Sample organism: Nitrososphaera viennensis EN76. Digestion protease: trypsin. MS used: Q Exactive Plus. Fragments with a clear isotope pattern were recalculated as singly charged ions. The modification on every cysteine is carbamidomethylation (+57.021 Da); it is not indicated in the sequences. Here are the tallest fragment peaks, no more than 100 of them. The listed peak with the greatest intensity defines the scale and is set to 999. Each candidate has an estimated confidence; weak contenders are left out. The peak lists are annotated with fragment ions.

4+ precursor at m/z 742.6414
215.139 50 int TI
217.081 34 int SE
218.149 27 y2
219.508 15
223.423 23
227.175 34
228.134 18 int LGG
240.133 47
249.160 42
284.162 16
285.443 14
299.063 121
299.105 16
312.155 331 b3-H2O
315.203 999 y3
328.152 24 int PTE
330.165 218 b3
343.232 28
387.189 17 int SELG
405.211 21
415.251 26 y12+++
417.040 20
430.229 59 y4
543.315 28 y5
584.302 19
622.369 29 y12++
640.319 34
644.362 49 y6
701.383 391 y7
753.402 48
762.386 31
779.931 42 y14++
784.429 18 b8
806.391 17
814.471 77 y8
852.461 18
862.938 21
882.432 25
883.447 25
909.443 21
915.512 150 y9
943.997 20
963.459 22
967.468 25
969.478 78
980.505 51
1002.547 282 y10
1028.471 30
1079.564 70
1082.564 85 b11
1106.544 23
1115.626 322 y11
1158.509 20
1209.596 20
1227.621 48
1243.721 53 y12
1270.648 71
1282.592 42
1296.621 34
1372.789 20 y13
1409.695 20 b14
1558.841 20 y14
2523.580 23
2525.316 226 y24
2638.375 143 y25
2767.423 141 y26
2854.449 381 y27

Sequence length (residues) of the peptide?
Residues: 28.

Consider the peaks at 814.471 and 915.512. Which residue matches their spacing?
The spacing comes out at 101.041. That corresponds to threonine (T), residue mass 101.048.

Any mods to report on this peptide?
No, there is none to report.

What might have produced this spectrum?
ISELGGRAPSNPTEWEKLSTIGTLDPAK (confidence 99%)

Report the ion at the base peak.
For m/z 315.203, the assignment is y3: the last 3 residues (PAK), charge 1+.